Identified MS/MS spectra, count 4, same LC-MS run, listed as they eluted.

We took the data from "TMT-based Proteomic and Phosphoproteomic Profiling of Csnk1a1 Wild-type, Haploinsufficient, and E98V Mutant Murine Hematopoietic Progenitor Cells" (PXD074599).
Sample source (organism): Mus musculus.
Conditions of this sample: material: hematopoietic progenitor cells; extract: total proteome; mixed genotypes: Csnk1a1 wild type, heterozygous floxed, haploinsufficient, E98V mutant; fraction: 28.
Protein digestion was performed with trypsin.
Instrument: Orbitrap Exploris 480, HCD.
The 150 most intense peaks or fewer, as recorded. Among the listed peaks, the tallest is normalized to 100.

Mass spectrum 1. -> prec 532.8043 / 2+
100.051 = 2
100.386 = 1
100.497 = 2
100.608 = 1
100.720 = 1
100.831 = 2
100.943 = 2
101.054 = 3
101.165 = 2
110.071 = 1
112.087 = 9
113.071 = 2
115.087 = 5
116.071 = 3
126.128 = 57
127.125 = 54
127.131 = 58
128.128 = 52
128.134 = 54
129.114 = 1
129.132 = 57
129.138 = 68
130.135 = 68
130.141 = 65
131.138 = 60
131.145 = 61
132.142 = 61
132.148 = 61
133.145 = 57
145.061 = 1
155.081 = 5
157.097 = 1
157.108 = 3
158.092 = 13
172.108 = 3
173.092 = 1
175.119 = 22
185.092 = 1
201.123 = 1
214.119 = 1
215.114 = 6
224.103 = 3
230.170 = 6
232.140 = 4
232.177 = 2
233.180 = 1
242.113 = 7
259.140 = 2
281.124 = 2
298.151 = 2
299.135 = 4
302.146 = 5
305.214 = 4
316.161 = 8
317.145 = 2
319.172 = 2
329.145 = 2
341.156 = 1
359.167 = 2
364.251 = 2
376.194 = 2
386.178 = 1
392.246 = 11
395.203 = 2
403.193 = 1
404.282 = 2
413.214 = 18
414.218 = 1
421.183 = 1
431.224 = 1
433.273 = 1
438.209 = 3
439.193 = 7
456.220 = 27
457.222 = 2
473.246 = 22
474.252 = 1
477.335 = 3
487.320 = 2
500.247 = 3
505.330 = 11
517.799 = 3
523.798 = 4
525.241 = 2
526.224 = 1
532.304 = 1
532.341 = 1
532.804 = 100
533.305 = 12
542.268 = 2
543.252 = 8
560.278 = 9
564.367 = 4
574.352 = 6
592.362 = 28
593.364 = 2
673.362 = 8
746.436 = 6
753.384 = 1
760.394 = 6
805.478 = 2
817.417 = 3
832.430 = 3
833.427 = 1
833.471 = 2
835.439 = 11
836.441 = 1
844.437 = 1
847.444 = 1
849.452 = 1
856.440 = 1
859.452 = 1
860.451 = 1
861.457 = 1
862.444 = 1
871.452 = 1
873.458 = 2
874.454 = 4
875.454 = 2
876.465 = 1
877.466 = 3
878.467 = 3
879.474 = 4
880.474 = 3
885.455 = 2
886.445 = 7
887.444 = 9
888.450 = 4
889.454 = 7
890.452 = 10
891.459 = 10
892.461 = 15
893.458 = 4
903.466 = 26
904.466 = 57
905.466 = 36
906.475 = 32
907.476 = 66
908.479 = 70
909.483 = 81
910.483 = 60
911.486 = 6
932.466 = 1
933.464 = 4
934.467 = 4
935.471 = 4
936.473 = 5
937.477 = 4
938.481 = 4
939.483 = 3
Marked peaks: y1 (175.119) | y2 (232.140) | y3 (319.172) | y4 (376.194) | y5 (473.246) | y6 (560.278) | y7 (673.362) | b1 (392.246) | b2 (505.330) | b3 (592.362) | b5 (746.436) | b6 (833.471) | y1-H2O (157.108) | y1-NH3 (158.092) | y2-NH3 (215.114) | y3-NH3 (302.146) | y4-NH3 (359.167) | y5-NH3 (456.220) | y6-H2O (542.268) | y6-NH3 (543.252) | b2-H2O (487.320) | b3-H2O (574.352) | a1 (364.251) | a2 (477.335) | a3 (564.367) | a6 (805.478) | prec-H2O^2+ (523.798) | prec^2+ (532.804) | int. SPG-H2O (224.103) | int. SPG (242.113) | int. PGSG (299.135) | int. SPGS (329.145) | Imm-R-NH3 (112.087) | Imm-R (129.114) | intact tag (305.214) | reporter ion (126.128) | reporter ion (127.125) | reporter ion (127.131) | reporter ion (128.128) | reporter ion (128.134) | reporter ion (129.132) | reporter ion (129.138) | reporter ion (130.135) | reporter ion (130.141) | reporter ion (131.138) | reporter ion (131.145) | reporter ion (132.142) | reporter ion (132.148) | reporter ion (133.145) | y5-NH3 isotope (457.222) | y5 isotope (474.252) | prec^2+ isotope (533.305) | b3 isotope (593.364)
Hits:
1. [TMTpro]-SLSPGSGR - 99%
Share of listed intensity explained: 62%
Order not shown by the fragments: none

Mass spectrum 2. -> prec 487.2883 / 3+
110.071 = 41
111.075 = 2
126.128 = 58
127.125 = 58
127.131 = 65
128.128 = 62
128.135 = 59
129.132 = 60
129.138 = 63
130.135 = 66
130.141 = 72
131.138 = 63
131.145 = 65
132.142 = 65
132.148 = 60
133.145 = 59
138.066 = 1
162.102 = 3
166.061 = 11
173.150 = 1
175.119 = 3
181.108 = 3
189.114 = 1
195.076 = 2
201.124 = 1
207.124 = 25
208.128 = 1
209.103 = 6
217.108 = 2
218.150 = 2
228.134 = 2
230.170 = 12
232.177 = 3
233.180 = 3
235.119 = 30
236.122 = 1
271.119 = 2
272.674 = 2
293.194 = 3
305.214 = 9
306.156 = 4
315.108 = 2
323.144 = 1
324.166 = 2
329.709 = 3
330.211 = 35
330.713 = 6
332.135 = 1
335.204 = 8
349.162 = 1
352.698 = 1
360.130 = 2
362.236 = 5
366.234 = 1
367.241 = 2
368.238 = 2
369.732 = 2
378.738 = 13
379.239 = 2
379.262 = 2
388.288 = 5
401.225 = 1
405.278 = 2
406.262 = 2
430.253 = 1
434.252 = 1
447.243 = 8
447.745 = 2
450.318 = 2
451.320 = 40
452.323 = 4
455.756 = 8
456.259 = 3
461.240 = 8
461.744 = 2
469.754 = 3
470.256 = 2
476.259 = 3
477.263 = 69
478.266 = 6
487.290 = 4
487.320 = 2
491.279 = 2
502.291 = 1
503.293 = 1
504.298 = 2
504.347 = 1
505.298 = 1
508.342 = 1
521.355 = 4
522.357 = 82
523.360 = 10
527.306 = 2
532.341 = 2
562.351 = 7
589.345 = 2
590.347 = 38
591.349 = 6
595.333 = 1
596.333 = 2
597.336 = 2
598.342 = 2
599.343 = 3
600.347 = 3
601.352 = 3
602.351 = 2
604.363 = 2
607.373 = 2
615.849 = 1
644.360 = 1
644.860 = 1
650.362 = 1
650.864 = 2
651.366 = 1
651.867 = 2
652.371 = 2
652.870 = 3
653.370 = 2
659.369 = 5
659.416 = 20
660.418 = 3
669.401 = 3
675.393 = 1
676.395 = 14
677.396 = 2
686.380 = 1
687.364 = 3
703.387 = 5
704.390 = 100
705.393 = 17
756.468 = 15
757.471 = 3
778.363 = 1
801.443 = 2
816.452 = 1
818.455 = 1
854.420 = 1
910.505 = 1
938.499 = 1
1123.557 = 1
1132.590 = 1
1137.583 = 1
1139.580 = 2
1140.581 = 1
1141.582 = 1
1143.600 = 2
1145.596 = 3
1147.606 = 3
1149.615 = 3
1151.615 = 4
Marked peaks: y1 (451.320) | y2 (522.357) | y3 (659.416) | y3^2+ (330.211) | y4 (756.468) | y4^2+ (378.738) | b1 (362.236) | b2 (477.263) | b3 (590.347) | b4 (704.390) | b5 (801.443) | b6 (938.499) | b6^2+ (469.754) | y2-H2O (504.347) | b4-H2O (686.380) | b4-NH3 (687.364) | b6-NH3^2+ (461.240) | a3 (562.351) | a4 (676.395) | a6 (910.505) | prec^3+ (487.290) | int. HA-CO (181.108) | int. PH-CO (207.124) | int. HA (209.103) | int. LN (228.134) | int. PH (235.119) | int. PHA (306.156) | int. NPH (349.162) | Imm-H (110.071) | intact tag (305.214) | reporter ion (126.128) | reporter ion (127.125) | reporter ion (127.131) | reporter ion (128.128) | reporter ion (128.135) | reporter ion (129.132) | reporter ion (129.138) | reporter ion (130.135) | reporter ion (130.141) | reporter ion (131.138) | reporter ion (131.145) | reporter ion (132.142) | reporter ion (132.148) | reporter ion (133.145) | Imm-H isotope (111.075) | int. PH-CO isotope (208.128) | int. PH isotope (236.122) | y3^2+ isotope (330.713) | y4^2+ isotope (379.239) | y1 isotope (452.323) | b6-NH3^2+ isotope (461.744) | b6^2+ isotope (470.256) | b2 isotope (478.266) | y2 isotope (523.360) | b3 isotope (591.349) | y3 isotope (660.418) | a4 isotope (677.396) | b4 isotope (705.393) | y4 isotope (757.471)
Hits:
1. [TMTpro]-GDLNPHAK[TMTpro] - 99%
Share of listed intensity explained: 88%
Order not shown by the fragments: none

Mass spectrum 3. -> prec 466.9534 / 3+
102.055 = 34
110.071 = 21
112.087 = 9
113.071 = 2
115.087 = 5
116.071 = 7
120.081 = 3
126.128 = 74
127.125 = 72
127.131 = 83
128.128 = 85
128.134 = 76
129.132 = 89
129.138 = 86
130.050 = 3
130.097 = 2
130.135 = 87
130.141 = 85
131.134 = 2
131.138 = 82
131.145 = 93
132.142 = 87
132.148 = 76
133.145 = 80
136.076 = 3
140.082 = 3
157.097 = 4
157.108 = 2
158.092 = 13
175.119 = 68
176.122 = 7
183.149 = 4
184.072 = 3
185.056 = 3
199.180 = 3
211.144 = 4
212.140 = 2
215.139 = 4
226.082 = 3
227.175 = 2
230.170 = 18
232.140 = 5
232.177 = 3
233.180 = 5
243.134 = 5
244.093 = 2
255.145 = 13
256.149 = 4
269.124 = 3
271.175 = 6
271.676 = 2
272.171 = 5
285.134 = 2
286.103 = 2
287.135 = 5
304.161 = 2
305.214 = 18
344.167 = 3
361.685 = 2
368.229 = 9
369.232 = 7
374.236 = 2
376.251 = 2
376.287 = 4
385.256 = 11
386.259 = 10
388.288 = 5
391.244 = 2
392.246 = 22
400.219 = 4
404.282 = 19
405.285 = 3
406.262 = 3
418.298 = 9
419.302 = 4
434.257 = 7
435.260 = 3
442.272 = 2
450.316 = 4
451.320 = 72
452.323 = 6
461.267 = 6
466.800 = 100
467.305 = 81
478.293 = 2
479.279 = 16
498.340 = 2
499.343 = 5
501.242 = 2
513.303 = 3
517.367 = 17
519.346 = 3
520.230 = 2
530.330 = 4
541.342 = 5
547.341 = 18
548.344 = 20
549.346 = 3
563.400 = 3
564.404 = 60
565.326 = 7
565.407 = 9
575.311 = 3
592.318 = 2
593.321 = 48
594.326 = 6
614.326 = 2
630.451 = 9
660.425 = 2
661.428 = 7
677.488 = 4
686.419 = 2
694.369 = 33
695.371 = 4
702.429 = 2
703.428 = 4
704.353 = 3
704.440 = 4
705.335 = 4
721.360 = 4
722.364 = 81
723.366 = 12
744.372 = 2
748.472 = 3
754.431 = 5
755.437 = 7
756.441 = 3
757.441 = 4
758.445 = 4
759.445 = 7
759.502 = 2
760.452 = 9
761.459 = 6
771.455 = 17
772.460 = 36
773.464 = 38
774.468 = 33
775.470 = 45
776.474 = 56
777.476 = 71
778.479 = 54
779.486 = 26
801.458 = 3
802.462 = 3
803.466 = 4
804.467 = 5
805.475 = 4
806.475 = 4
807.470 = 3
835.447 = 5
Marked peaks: y1 (451.320) | y2 (564.404) | y3 (677.488) | b1 (392.246) | b2 (479.279) | b3 (593.321) | b4 (722.364) | b5 (835.447) | b2-H2O (461.267) | b3-H2O (575.311) | b4-H2O (704.353) | b4-NH3 (705.335) | a3 (565.326) | a4 (694.369) | Imm-E (102.055) | intact tag (305.214) | reporter ion (126.128) | reporter ion (127.125) | reporter ion (127.131) | reporter ion (128.128) | reporter ion (128.134) | reporter ion (129.132) | reporter ion (129.138) | reporter ion (130.135) | reporter ion (130.141) | reporter ion (131.134) | reporter ion (131.138) | reporter ion (131.145) | reporter ion (132.142) | reporter ion (132.148) | reporter ion (133.145) | y1 isotope (452.323) | y2 isotope (565.407) | b3 isotope (594.326) | a4 isotope (695.371) | b4 isotope (723.366)
Hits:
1. [TMTpro]-SSNEILK[TMTpro] - 98%
Share of listed intensity explained: 59%
Order not shown by the fragments: none

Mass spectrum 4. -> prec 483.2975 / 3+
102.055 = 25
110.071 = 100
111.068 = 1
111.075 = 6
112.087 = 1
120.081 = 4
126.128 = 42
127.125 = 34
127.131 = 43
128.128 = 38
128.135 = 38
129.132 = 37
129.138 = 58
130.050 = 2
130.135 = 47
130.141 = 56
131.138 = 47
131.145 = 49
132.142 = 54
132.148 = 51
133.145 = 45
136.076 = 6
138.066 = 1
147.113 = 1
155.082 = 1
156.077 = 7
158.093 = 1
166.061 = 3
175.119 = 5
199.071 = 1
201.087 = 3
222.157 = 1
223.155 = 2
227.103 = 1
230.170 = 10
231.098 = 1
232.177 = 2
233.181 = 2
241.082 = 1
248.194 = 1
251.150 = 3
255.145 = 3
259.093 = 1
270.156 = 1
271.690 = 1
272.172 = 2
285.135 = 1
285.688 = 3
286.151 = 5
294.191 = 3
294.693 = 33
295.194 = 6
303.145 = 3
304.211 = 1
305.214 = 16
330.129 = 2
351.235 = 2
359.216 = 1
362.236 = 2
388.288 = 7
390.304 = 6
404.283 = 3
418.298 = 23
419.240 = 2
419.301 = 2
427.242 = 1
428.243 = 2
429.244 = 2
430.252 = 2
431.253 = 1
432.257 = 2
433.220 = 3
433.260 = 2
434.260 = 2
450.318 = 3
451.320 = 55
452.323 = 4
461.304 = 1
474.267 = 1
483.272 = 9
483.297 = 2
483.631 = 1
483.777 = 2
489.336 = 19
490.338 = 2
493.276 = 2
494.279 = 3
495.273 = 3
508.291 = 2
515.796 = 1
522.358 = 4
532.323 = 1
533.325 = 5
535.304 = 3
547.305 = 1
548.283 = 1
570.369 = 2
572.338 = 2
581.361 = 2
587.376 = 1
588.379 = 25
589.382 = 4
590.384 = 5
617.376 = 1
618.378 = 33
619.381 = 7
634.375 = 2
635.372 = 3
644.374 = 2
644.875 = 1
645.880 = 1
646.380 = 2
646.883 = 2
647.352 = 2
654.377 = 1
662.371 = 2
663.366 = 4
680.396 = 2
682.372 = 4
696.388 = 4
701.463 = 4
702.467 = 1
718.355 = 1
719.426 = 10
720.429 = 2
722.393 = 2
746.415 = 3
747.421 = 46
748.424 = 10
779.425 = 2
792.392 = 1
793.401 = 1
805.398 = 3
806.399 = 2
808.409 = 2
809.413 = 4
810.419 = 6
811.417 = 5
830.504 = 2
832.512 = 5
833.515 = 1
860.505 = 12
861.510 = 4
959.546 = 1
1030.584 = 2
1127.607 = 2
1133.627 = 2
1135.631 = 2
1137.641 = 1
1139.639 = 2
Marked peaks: y1 (451.320) | y2 (588.379) | y2^2+ (294.693) | y3 (701.463) | y3^2+ (351.235) | y4 (830.504) | y5 (959.546) | y6 (1030.584) | y6^2+ (515.796) | b1 (418.298) | b2 (489.336) | b3 (618.378) | b4 (747.421) | b5 (860.505) | y2-H2O (570.369) | a1 (390.304) | a3 (590.384) | a4 (719.426) | a5 (832.512) | prec^3+ (483.297) | int. AE (201.087) | int. LH-CO (223.155) | int. EE-CO (231.098) | int. EE-H2O (241.082) | int. LH (251.150) | int. EE (259.093) | int. AEE (330.129) | Imm-E (102.055) | Imm-H (110.071) | intact tag (305.214) | reporter ion (126.128) | reporter ion (127.125) | reporter ion (127.131) | reporter ion (128.128) | reporter ion (128.135) | reporter ion (129.132) | reporter ion (129.138) | reporter ion (130.135) | reporter ion (130.141) | reporter ion (131.138) | reporter ion (131.145) | reporter ion (132.142) | reporter ion (132.148) | reporter ion (133.145) | Imm-H isotope (111.075) | y2^2+ isotope (295.194) | b1 isotope (419.301) | y1 isotope (452.323) | prec^3+ isotope (483.631) | b2 isotope (490.338) | y2 isotope (589.382) | b3 isotope (619.381) | y3 isotope (702.467) | a4 isotope (720.429) | b4 isotope (748.424) | a5 isotope (833.515) | b5 isotope (861.510)
Hits:
1. [TMTpro]-LAEELHK[TMTpro] - 99%
Share of listed intensity explained: 83%
Order not shown by the fragments: none